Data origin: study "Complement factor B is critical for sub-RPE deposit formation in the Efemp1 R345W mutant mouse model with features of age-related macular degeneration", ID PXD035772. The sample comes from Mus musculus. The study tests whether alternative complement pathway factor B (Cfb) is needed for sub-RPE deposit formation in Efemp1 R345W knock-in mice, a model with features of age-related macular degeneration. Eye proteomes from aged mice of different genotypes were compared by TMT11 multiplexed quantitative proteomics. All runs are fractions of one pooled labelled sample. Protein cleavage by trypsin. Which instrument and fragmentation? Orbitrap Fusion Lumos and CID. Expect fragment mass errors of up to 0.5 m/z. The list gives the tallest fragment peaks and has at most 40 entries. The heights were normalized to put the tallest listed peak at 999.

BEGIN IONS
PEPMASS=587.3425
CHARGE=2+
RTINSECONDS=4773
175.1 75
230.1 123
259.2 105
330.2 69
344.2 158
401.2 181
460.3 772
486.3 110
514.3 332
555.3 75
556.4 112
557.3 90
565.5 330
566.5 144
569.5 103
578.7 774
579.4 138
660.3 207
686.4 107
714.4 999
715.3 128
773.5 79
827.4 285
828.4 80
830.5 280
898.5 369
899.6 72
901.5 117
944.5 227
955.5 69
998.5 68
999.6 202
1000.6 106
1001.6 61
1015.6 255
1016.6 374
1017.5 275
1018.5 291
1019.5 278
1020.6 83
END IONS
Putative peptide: (+229.16)-NGIAELATR
ID confidence: 99%
Calculated mass: 1172.6716 Da
Matched intensity: 63%
Measured neutral mass: 1172.670 Da
Residues the ladder does not order: A4-E5
Peak identities:
- y1, 175.1
- y2-NH3, 259.2
- y3-NH3, 330.2
- b1, 344.2
- b2, 401.2
- y4, 460.3
- a3, 486.3
- b3, 514.3
- precursor-H2O^2, 578.7
- y6, 660.3
- a5, 686.4
- b5, 714.4
- b5 iso1, 715.3
- y7, 773.5
- b6, 827.4
- b6 iso1, 828.4
- y8, 830.5
- b7, 898.5
- b7 iso1, 899.6
- b8, 999.6
- b8 iso1, 1000.6